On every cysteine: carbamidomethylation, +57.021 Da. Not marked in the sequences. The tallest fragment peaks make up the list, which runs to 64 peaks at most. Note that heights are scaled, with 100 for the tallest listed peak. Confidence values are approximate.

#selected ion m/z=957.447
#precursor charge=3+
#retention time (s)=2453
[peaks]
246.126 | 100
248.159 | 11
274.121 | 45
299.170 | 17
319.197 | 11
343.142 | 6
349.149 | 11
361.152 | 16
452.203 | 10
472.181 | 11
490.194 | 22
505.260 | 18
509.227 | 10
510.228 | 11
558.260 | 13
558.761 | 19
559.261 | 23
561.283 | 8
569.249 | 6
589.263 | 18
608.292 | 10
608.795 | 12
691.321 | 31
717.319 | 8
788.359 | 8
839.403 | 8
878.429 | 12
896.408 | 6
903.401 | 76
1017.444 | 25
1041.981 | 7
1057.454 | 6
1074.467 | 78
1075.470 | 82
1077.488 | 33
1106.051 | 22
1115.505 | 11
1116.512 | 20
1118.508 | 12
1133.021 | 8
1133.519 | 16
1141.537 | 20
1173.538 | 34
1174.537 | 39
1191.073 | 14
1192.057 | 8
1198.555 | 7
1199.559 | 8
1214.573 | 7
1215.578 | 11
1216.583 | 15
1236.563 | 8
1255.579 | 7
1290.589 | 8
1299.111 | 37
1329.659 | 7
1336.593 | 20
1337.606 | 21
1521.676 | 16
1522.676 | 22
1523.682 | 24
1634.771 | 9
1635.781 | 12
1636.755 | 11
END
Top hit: not identified

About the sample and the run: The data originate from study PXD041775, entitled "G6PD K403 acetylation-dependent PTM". Sample from Homo sapiens. The study asks which posttranslational modifications of G6PD depend on acetylation of lysine 403. Site-specifically acetylated, Flag-tagged G6PD (acetyl-K403, or a control variant) was expressed in HEK293T cells by genetic code expansion, co-expressed with active Fyn kinase or catalytically inactive Fyn. It was then immunoprecipitated and analysed by LC-MS/MS for modification sites. Anti-Flag immunoprecipitation of G6PD, SDS-PAGE band excision, DTT/iodoacetamide, in-gel trypsin digestion, C18 desalting; nano reversed-phase LC (Reprosil, 60 min gradient), Q Exactive Plus positive mode, top-10 HCD. Sample details: strain: HEK293T; material: immunoprecipitated Flag-tagged G6PD (gel band); extract: anti-Flag immunoprecipitation, in-gel tryptic digest. Enzyme: trypsin. Precursors were fragmented using HCD.